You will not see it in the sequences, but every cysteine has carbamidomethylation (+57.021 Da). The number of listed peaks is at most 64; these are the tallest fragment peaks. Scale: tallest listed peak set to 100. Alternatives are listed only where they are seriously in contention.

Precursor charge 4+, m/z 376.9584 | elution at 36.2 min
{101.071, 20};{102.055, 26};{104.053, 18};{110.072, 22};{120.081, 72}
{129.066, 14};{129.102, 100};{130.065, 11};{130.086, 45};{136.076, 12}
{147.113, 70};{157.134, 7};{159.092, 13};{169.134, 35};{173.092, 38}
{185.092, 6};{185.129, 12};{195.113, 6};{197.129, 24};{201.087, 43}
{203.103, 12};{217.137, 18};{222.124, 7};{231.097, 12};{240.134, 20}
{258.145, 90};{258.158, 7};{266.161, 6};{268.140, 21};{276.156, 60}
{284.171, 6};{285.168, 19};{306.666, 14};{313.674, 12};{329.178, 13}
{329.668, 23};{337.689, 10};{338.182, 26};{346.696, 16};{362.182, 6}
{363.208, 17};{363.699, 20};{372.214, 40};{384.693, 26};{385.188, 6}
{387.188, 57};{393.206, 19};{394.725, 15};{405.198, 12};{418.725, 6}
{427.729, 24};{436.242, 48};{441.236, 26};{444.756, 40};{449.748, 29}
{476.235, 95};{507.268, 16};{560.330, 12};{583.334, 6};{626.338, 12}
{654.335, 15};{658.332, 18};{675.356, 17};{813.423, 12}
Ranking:
1. QRKFDQLLAEEK | 99%
Theoretical neutral mass: 1503.8045 Da; Matched intensity: 61%; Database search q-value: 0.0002; Source protein: Myosin-14 (Myh14, Q6URW6); Protein positions: 1471-1482
Ions assigned:
a1 101.071
imm. E 102.055
imm. F 120.081
y1-H2O 129.102
y1-NH3 130.086
y1 147.113
LA-CO internal 157.134
AE-CO internal 173.092
LA internal 185.129
AE internal 201.087
y3++ 203.103
y2-H2O 258.145
b2-NH3 268.140
y2 276.156
b2 285.168
b5-H2O++ 329.178
b5-NH3++ 329.668
b5++ 338.182
y3-H2O 387.188
b6-H2O++ 393.206
y3 405.198
b7-H2O++ 449.748
y4 476.235
b4 560.330
b5-NH3 658.332
b5 675.356

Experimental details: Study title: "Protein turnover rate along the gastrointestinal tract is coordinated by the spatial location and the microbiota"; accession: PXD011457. The sample was taken from Mus musculus. The sample: fraction: SAX fraction pH 3. Cleaved with trypsin. Dissociation method: HCD.